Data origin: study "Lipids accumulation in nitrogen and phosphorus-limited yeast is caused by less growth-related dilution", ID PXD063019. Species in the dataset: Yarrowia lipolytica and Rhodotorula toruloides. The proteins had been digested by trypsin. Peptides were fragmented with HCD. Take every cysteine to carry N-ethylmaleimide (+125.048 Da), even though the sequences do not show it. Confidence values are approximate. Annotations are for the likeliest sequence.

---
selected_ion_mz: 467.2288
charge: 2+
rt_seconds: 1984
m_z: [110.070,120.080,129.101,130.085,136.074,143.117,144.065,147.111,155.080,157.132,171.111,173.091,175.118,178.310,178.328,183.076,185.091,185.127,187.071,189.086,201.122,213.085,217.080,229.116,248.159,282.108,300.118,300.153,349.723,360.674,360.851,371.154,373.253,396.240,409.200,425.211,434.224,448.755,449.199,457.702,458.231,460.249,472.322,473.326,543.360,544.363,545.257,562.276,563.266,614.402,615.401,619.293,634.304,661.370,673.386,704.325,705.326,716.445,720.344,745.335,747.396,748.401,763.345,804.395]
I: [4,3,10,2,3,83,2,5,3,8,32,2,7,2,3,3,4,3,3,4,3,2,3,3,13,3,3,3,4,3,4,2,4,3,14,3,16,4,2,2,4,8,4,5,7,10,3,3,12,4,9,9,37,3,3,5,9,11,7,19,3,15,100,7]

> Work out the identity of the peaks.
| m/z | ion |
|---|---|
| 147.11 | y1 +K |
| 248.16 | y2 +T |
| 434.22 | y4 +GE |
| 563.27 | y5 +E |
| 634.30 | y6 +A |
| 763.35 | y7 +E |
| 171.11 | b2 +AV |
| 300.15 | b3 +E |
| 129.10 | y1-18 |
| 130.09 | y1-17 |
| 545.26 | y5-18 |
| 745.34 | y7-18 |
| 143.12 | a2 |
| 458.23 | prec-18^2+ |
| 187.07 | internal EG |
| 201.12 | internal VE-28 |
| 229.12 | internal VE |

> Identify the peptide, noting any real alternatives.
AVEAEGETK
Reliability: almost certain, 99%

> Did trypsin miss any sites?
It has none.

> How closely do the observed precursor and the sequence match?
Calculation gives m/z 467.2298, hence an error of -2.2 ppm.

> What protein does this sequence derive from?
60S ribosomal protein l19 (Rt10032_c01g0106, A0A511K6X1, Rhodotorula toruloides), residues 193 to 201 (shared; other genes: 2).

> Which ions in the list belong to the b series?
b2 and b3.